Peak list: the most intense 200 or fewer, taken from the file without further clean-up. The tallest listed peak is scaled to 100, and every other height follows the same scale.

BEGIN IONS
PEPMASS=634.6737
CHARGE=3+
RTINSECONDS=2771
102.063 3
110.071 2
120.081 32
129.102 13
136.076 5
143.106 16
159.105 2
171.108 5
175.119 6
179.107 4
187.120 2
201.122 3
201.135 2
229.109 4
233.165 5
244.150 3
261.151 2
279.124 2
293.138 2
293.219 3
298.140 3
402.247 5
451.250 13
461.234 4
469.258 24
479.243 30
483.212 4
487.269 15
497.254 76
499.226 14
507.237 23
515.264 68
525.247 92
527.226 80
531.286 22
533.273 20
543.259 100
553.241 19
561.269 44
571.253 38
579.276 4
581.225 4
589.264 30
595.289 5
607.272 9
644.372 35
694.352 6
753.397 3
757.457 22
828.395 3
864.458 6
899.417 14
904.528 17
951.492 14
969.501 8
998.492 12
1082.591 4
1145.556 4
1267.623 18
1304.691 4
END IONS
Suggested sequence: AVNNAKDGEVFLLENLR (0.99)
Molecular formula: C83H136N24O27
Calculated mass: 1901.0007 Da
Precursor mass error: -0.7 ppm
Matched intensity: 17%
Backbone bonds with an ion: 8 of 16
Order not shown by the fragments: A1-K6, D7-E9, N15-L16
Peak annotations:
120.08 → imm. F
175.12 → y1
402.25 → y3
531.29 → y4
644.37 → y5
757.46 → y6
864.46 → b16^2
899.42 → b9
904.53 → y7
998.49 → b10
1145.56 → b11
1304.69 → y11

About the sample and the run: Enzyme: trypsin.